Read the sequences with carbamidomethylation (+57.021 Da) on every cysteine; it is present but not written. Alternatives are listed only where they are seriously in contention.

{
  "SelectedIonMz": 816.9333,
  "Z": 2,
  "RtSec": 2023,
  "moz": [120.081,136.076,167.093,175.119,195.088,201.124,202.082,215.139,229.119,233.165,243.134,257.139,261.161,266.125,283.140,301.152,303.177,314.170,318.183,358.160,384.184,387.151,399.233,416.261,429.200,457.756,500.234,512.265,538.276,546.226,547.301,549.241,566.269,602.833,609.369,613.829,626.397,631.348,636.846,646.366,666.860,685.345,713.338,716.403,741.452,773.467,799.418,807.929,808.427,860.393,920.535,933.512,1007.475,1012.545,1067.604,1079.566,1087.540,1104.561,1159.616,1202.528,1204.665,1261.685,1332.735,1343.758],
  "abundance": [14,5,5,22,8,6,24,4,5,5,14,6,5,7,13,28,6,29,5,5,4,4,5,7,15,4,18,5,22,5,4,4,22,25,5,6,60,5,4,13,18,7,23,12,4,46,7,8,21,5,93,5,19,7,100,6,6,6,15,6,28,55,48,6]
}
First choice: NSVAGHFFFPLLQR - 0.99
Mods: none | Formula: C78H113N21O18 | Share of listed intensity explained: 71% | Backbone bonds with an ion: 11 of 13
Peaks accounted for:
  175.119 y1
  303.177 y2
  416.261 y3
  626.397 y5
  773.467 y6
  920.535 y7
  1067.604 y8
  1204.665 y9
  602.833 y9++
  1261.685 y10
  631.348 y10++
  666.860 y11++
  716.403 y12++
  202.082 b2
  301.152 b3
  566.269 b6
  713.338 b7
  1007.475 b9
  399.233 y3-NH3
  609.369 y5-NH3
  283.140 b3-H2O
  549.241 b6-NH3
  538.276 a6
  685.345 a7
  807.929 precursor-H2O++
  808.427 precursor-NH3++
  167.093 int. GH-CO
  195.088 int. GH
  266.125 int. AGH
  120.081 Imm-F

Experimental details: The sample comes from Homo sapiens. Conditions of this sample: run type: fraction series; strain: Hep3B; material: cells; health: hepatocellular carcinoma; method: Q Exactive, data-dependent LC-MS/MS; fraction: fraction 23. Precursors were fragmented using HCD.